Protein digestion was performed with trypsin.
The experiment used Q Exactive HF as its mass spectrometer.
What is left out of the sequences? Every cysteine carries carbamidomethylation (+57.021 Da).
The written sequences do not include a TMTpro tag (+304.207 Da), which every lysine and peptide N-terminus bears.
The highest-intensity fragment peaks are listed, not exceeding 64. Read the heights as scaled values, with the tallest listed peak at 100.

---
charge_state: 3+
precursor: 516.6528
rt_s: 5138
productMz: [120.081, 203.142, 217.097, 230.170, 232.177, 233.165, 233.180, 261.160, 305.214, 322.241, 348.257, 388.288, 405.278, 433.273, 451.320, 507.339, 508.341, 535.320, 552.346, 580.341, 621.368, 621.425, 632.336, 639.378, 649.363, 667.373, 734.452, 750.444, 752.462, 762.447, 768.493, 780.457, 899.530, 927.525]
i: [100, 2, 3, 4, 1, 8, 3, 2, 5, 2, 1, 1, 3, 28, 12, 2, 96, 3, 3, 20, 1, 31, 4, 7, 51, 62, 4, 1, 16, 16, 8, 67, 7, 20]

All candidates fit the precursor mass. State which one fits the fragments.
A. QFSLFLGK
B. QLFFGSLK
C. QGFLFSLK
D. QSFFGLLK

Option A, QFSLFLGK.

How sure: 99%
Peak labels: 120.081 is immonium F; 508.341 is y2; 780.457 is b4; 667.373 is b3; 649.363 is b3-H2O; 621.425 is y3; 433.273 is b1; 927.525 is b5; 580.341 is b2; 752.462 is a4; 762.447 is b4-H2O; 451.320 is y1; 768.493 is y4; 233.165 is internal-LF-CO; 899.530 is a5; 639.378 is a3; 305.214 is tag ion; 552.346 is a2; 405.278 is a1; 261.160 is internal-LF